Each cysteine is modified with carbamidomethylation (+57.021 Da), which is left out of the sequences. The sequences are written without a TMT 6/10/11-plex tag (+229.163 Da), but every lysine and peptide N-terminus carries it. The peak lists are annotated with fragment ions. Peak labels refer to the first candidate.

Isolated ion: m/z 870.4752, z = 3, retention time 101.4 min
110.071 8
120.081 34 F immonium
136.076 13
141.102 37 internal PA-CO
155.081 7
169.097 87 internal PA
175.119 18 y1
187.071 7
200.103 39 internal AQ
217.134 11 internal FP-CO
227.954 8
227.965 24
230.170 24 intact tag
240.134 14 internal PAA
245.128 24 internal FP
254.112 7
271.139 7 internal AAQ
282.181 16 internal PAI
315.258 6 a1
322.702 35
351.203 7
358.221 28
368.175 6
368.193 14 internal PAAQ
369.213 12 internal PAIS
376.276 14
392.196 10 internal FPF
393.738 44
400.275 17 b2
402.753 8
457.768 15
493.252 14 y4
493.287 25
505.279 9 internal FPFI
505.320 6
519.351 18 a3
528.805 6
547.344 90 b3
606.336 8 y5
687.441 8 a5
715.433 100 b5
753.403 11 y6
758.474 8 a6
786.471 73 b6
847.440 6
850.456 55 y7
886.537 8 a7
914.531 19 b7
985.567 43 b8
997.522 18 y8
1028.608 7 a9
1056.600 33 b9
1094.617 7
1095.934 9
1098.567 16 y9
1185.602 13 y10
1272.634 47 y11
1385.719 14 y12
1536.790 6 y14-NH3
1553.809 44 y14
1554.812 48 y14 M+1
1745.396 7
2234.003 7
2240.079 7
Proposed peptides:
  IGFPAAQAAPAISSTFPFIFGNR | almost certain
Mods: only the fixed ones; Chemical formula: C121[13C]4H186N29[15N]O31; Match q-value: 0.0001; From protein: Tryptophan--tRNA ligase, cytoplasmic (TrpRS, Q0KI98); Residues: 239-261; Species: Drosophila melanogaster; Stretches of unproven order: I1-G2, P4-A5, P10-A11, F20-N22

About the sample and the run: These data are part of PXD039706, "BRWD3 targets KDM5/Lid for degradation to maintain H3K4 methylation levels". Taxonomy: Drosophila melanogaster. Conditions of this sample: material: embryos; time: 18-24 h after egg laying; extract: anti-HA immunoprecipitation; mixed conditions: BRWD3-HA IP and Oregon-R control IP, 3 replicates each. Digestion was done with trypsin. Which instrument and fragmentation? Orbitrap Fusion and HCD.